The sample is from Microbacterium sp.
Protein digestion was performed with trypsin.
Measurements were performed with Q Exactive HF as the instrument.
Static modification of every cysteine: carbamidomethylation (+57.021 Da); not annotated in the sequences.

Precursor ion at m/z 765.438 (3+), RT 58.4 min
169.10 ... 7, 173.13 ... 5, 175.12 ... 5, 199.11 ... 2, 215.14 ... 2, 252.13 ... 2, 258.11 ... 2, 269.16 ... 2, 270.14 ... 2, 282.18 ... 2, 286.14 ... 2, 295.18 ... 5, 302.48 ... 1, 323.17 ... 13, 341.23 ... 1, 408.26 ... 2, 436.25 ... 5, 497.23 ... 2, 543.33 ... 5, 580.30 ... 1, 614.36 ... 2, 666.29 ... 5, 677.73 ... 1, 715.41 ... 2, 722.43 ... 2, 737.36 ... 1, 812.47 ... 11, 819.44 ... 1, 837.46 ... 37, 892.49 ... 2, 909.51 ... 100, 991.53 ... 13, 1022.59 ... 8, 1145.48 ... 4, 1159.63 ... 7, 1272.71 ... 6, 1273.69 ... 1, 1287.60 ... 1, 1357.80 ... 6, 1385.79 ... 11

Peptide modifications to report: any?
Negative.

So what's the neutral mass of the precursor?
2293.292 Da = 3 × (m/z − 1.00728).

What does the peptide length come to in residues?
24 amino acid residues.

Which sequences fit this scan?
1) LARPAAAADPGPALLPPTAPAVTR	near certain

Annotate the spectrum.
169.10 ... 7 internal-PA, 173.13 ... 5 ?, 175.12 ... 5 y1, 199.11 ... 2 internal-PT, 215.14 ... 2 ?, 252.13 ... 2 internal-PGP, 258.11 ... 2 internal-AAD, 269.16 ... 2 ?, 270.14 ... 2 internal-PTA, 282.18 ... 2 internal-PAL, 286.14 ... 2 ?, 295.18 ... 5 ?, 302.48 ... 1 ?, 323.17 ... 13 internal-PGPA, 341.23 ... 1 b3, 408.26 ... 2 ?, 436.25 ... 5 internal-PGPAL, 497.23 ... 2 internal-PAAAAD, 543.33 ... 5 y5, 580.30 ... 1 ?, 614.36 ... 2 y6, 666.29 ... 5 ?, 677.73 ... 1 ?, 715.41 ... 2 y7, 722.43 ... 2 b8, 737.36 ... 1 ?, 812.47 ... 11 y8, 819.44 ... 1 b9-H2O, 837.46 ... 37 b9, 892.49 ... 2 y9-NH3, 909.51 ... 100 y9, 991.53 ... 13 b11, 1022.59 ... 8 y10, 1145.48 ... 4 ?, 1159.63 ... 7 b13, 1272.71 ... 6 b14, 1273.69 ... 1 ?, 1287.60 ... 1 ?, 1357.80 ... 6 a15, 1385.79 ... 11 b15

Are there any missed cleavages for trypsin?
None were missed.

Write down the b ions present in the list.
b3, b8, b9, b11, b13, b14 and b15.

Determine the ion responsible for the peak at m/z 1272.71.
You are looking at b14 at m/z 1272.71, which corresponds to the first 14 residues (LARPAAAADPGPAL), charge 1+.